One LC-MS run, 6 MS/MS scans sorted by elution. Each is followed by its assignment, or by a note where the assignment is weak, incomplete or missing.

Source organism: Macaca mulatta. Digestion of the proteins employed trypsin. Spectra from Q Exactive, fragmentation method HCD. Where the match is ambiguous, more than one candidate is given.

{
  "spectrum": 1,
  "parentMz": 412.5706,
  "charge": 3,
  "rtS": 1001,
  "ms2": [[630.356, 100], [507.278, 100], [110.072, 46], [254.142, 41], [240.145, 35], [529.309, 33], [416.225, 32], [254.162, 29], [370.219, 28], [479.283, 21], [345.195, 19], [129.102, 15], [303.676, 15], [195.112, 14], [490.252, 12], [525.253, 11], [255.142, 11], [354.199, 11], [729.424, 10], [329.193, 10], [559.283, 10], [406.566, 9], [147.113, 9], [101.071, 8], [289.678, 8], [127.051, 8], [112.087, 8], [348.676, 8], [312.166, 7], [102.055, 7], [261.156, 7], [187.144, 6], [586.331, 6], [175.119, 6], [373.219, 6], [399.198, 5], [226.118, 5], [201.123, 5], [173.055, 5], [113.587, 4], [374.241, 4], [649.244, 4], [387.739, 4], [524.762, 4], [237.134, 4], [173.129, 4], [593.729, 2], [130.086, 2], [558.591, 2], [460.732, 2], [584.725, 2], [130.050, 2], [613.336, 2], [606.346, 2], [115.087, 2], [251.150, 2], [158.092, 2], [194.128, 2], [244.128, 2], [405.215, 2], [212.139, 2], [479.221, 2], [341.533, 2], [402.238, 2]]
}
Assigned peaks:
- y1, 175.119
- y3, 329.193
- y4, 416.225
- y5, 529.309
- y6, 630.356
- y7, 729.424
- b3, 370.219
- b4, 507.278
- b4(2+), 254.142
- b5, 606.346
- b5(2+), 303.676
- b6(2+), 354.199
- y1-NH3, 158.092
- y2-H2O, 254.162
- y2-NH3, 255.142
- y3-NH3, 312.166
- y4-NH3, 399.198
- b4-NH3, 490.252
- b6-H2O(2+), 345.195
- a4, 479.283
- prec-H2O(3+), 406.566
- int. VT-CO, 173.129
- int. VT, 201.123
- int. HV, 237.134
- immonium H, 110.072
- immonium R-NH3, 112.087
ID: RVNHVTLSGPR (0.99)
Precursor neutral mass: 1234.690 Da

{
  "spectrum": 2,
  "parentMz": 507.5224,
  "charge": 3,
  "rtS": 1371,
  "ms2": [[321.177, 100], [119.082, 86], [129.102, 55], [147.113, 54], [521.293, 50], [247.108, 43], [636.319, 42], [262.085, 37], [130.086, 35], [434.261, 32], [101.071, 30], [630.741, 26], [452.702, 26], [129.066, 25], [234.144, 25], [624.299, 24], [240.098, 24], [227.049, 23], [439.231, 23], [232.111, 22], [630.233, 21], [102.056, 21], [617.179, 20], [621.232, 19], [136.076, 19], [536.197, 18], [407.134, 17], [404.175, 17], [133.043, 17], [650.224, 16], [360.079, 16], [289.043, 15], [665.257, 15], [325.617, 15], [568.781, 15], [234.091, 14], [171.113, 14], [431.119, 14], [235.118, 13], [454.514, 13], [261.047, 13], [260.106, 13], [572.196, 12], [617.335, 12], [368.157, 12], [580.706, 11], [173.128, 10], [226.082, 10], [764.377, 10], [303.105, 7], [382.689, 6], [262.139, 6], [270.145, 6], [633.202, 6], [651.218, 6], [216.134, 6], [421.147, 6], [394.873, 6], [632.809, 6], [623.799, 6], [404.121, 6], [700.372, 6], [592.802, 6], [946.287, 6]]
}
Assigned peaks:
- y1, 147.113
- y2, 262.139
- y5, 665.257
- y10(2+), 580.706
- y11(2+), 630.233
- b2, 262.085
- y1-H2O, 129.102
- y1-NH3, 130.086
- y9-H2O(2+), 536.197
- y10-NH3(2+), 572.196
- y11-H2O(2+), 621.232
- a2, 234.091
- immonium E, 102.056
- immonium C(cam), 133.043
ID: TC(cam)VADESAENC(cam)DK plus a sodium ion in place of a proton (+21.982 Da), site not determined (0.40); something else (0.60)
Precursor neutral mass: 1519.545 Da

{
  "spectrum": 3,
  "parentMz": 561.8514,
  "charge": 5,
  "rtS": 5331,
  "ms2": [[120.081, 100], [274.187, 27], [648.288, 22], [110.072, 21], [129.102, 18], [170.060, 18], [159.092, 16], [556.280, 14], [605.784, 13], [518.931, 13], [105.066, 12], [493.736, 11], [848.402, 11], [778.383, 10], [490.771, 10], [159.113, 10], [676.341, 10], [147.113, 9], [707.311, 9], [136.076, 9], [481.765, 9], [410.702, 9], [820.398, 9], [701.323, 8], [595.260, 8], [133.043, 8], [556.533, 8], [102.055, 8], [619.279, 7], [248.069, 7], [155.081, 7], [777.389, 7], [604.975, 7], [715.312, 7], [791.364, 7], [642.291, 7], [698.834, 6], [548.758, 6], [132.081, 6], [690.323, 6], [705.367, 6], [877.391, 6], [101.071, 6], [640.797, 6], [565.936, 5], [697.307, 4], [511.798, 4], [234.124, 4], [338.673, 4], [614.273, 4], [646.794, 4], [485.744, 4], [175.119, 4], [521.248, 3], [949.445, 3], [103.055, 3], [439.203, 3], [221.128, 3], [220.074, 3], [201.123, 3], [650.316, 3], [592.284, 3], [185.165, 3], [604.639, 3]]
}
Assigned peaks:
- y1, 147.113
- y5, 676.341
- y5(2+), 338.673
- y6, 791.364
- y14(2+), 848.402
- y14(3+), 565.936
- y15(3+), 619.279
- y16(3+), 648.288
- y17(3+), 697.307
- b5, 614.273
- b6, 715.312
- y1-H2O, 129.102
- immonium Q, 101.071
- immonium E, 102.055
- immonium H, 110.072
- immonium F, 120.081
- immonium C(cam), 133.043
- immonium Y, 136.076
- immonium W, 159.092
ID: WQQGNTFSC(cam)SVMHEALHN(deam)HYTQK via the M+1 peak (0.40); something else (0.60)
Precursor neutral mass: 2804.221 Da (M+1 peak)

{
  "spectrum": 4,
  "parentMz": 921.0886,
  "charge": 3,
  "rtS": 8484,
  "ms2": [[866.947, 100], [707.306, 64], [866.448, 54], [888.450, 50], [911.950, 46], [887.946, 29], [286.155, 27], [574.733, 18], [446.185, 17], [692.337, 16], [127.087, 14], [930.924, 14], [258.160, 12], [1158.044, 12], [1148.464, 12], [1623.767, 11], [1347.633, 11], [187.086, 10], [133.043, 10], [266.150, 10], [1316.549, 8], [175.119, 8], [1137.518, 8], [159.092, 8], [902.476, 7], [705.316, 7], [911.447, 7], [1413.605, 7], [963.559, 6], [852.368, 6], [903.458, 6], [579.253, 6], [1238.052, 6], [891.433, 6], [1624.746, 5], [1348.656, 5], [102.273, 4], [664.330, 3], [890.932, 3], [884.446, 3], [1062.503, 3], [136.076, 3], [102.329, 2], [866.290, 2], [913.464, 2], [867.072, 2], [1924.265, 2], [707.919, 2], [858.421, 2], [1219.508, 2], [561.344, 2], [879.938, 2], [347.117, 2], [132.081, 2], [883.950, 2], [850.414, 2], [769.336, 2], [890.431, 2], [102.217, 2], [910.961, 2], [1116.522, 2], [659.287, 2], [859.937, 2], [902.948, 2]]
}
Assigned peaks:
- y1, 175.119
- y5, 705.316
- y9, 1148.464
- y9(2+), 574.733
- y10, 1219.508
- y11, 1316.549
- y12, 1413.605
- y12(2+), 707.306
- y21(2+), 1158.044
- y22(2+), 1238.052
- b2, 286.155
- b3, 446.185
- b10, 1137.518
- a2, 258.160
- int. PPA, 266.150
- int. PESGAH, 579.253
- immonium C(cam), 133.043
- immonium W, 159.092
ID: VWC(cam)PESGAHIPLPPAPEGC(cam)PWSC(cam)R via the M+1 peak (0.90)
Precursor neutral mass: 2760.244 Da (M+1 peak)

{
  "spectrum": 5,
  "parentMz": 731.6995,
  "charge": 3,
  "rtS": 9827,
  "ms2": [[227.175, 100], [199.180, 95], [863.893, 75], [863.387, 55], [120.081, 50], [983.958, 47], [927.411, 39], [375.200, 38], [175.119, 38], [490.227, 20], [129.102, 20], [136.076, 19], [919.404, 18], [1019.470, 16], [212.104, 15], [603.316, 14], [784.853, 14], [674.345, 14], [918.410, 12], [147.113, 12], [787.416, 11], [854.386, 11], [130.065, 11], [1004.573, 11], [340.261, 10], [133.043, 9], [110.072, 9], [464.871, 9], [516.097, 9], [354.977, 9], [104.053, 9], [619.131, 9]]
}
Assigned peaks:
- y1, 175.119
- y3, 375.200
- y4, 490.227
- y5, 603.316
- y6, 674.345
- y16(2+), 863.387
- y17(2+), 927.411
- y18(2+), 983.958
- b2, 227.175
- b3, 340.261
- y16-H2O(2+), 854.386
- y17-H2O(2+), 918.410
- b10-NH3, 1004.573
- a2, 199.180
- immonium M, 104.053
- y16(2+)+i, 863.893
ID: ILLQGTPVAQMTEDAIDAER and a sodium ion in place of a proton (+21.982 Da), position not fixed by the fragments (0.40); something else (0.60)
Precursor neutral mass: 2192.077 Da

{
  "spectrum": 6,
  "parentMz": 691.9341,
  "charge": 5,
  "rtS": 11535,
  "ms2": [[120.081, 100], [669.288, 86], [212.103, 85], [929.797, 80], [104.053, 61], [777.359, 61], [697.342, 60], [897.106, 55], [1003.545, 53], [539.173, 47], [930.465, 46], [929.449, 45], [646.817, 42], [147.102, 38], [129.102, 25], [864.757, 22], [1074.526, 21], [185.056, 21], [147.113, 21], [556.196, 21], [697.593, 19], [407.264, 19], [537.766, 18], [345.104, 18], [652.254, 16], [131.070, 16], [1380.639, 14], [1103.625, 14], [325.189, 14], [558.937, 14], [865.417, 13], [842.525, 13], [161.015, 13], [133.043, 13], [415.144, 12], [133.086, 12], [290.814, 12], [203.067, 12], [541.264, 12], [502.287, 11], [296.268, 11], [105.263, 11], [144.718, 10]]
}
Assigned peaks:
- y1, 147.113
- y3, 407.264
- y9, 1074.526
- y9(2+), 537.766
- y11(2+), 646.817
- y12(2+), 697.342
- y13(2+), 777.359
- y22(3+), 864.757
- y23(3+), 897.106
- y24(3+), 929.449
- b3, 345.104
- b5, 556.196
- b6, 669.288
- y1-H2O, 129.102
- b5-NH3, 539.173
- b6-NH3, 652.254
- a2, 203.067
- int. NP, 212.103
- int. PNL, 325.189
- immonium M, 104.053
- immonium F, 120.081
- immonium C(cam), 133.043
ID: DDNPNLPPLVRPEVDVMC(cam)TAFHDNEATFLK via the M+1 peak (0.90)
Precursor neutral mass: 3454.634 Da (M+1 peak)